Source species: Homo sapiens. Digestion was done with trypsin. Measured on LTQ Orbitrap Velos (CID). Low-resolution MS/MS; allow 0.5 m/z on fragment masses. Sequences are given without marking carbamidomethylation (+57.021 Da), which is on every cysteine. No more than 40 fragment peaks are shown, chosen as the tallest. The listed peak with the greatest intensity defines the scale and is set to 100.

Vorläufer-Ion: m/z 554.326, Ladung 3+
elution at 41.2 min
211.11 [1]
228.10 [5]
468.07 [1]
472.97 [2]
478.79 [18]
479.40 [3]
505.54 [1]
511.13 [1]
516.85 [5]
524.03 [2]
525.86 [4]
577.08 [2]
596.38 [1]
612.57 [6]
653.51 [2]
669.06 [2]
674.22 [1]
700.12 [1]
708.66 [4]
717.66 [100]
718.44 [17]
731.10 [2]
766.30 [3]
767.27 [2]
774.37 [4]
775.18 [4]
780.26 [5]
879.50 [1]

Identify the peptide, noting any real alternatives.
#1 INPLALKESVKFSSK | confident

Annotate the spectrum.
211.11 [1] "?"
228.10 [5] "b2+"
468.07 [1] "?"
472.97 [2] "?"
478.79 [18] "y13+++"
479.40 [3] "?"
505.54 [1] "?"
511.13 [1] "?"
516.85 [5] "y14+++"
524.03 [2] "?"
525.86 [4] "?"
577.08 [2] "y10++"
596.38 [1] "?"
612.57 [6] "y11++"
653.51 [2] "?"
669.06 [2] "y12++"
674.22 [1] "?"
700.12 [1] "?"
708.66 [4] "?"
717.66 [100] "y13++"
718.44 [17] "?"
731.10 [2] "?"
766.30 [3] "?"
767.27 [2] "?"
774.37 [4] "y14++"
775.18 [4] "?"
780.26 [5] "?"
879.50 [1] "b8+"

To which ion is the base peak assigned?
m/z 717.66 represents y13++, namely the last 13 residues (PLALKESVKFSSK), charge 2+.